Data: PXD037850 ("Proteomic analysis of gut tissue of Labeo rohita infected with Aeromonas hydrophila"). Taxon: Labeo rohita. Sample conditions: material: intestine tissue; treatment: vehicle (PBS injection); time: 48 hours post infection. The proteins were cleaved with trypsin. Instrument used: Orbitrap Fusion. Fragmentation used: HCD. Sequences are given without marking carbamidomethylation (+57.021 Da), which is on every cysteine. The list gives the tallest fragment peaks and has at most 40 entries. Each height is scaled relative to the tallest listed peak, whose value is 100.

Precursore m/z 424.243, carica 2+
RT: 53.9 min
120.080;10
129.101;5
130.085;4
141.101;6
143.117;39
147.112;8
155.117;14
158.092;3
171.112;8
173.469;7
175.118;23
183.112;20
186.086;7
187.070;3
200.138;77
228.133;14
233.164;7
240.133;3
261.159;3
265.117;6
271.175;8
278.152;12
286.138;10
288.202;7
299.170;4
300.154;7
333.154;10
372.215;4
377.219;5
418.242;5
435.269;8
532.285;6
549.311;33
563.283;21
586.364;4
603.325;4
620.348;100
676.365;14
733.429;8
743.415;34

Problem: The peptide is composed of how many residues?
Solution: Number of residues: 7.

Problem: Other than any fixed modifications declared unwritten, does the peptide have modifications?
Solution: No, none to report.

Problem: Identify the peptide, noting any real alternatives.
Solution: NLANFIR (0.99)

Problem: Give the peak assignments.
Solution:
120.080 F immonium
158.092 y1-NH3
175.118 y1
186.086 int(AN)
200.138 a2
228.133 b2
233.164 int(FI-CO)
261.159 int(FI)
271.175 a3
288.202 y2
299.170 b3
333.154 int(ANF)
418.242 y3-NH3
435.269 y3
532.285 y4-NH3
549.311 y4
603.325 y5-NH3
620.348 y5
733.429 y6